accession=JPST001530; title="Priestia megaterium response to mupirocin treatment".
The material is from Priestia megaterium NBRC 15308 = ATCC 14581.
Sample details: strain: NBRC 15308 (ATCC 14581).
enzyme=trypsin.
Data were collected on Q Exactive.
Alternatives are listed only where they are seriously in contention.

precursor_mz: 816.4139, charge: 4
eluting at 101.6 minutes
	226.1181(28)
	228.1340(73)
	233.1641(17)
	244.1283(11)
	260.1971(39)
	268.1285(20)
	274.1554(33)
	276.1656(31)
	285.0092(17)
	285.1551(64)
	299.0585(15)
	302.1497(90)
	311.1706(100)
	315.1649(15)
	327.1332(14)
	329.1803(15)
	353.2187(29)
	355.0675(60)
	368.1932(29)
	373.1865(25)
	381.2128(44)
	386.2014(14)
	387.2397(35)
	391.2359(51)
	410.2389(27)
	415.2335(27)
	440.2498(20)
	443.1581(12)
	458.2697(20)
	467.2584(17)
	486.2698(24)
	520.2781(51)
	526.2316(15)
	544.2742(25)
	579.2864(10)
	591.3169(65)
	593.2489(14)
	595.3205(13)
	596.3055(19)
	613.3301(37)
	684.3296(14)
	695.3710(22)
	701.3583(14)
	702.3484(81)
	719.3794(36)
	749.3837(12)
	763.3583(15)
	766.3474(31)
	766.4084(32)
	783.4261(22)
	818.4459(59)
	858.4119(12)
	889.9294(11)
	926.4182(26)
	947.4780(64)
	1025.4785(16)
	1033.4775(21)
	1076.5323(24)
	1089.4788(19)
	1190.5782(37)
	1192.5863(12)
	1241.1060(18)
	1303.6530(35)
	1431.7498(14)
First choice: NITVNAVAPGFIATDMTDKLNEEVQAEMLK
Estimated confidence: confident, 99%
Alternative assignments: n/a
Molecular formula: C141H232N36O48S2
Monoisotopic mass: 3261.6261 Da
Mass error: +0.1 ppm
Matched intensity: 66%
Bonds covered: 17 of 29
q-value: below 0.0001
Organism: Priestia megaterium
Measured neutral mass: 3261.626 Da
Identified fragments:
	226.1181(28) [int APG]
	228.1340(73) [b2]
	233.1641(17) [?]
	244.1283(11) [int DK]
	260.1971(39) [y2]
	268.1285(20) [?]
	274.1554(33) [?]
	276.1656(31) [?]
	285.0092(17) [?]
	285.1551(64) [int VNA]
	299.0585(15) [?]
	302.1497(90) [int PGF]
	311.1706(100) [b3-H2O]
	315.1649(15) [int TVN]
	327.1332(14) [?]
	329.1803(15) [b3]
	353.2187(29) [?]
	355.0675(60) [?]
	368.1932(29) [?]
	373.1865(25) [int APGF]
	381.2128(44) [?]
	386.2014(14) [int TVNA]
	387.2397(35) [?]
	391.2359(51) [y3]
	410.2389(27) [b4-H2O]
	415.2335(27) [int PGFI]
	440.2498(20) [?]
	443.1581(12) [?]
	458.2697(20) [?]
	467.2584(17) [?]
	486.2698(24) [int PGFIA]
	520.2781(51) [y4]
	526.2316(15) [?]
	544.2742(25) [?]
	579.2864(10) [?]
	591.3169(65) [y5]
	593.2489(14) [?]
	595.3205(13) [b6-H2O]
	596.3055(19) [b6-NH3]
	613.3301(37) [b6]
	684.3296(14) [?]
	695.3710(22) [b7-NH3]
	701.3583(14) [y6-H2O]
	702.3484(81) [y6-NH3]
	719.3794(36) [y6]
	749.3837(12) [?]
	763.3583(15) [?]
	766.3474(31) [?]
	766.4084(32) [b8-NH3]
	783.4261(22) [b8]
	818.4459(59) [y7]
	858.4119(12) [?]
	889.9294(11) [y15++]
	926.4182(26) [?]
	947.4780(64) [y8]
	1025.4785(16) [?]
	1033.4775(21) [y18++]
	1076.5323(24) [y9]
	1089.4788(19) [?]
	1190.5782(37) [y10]
	1192.5863(12) [?]
	1241.1060(18) [?]
	1303.6530(35) [y11]
	1431.7498(14) [y12]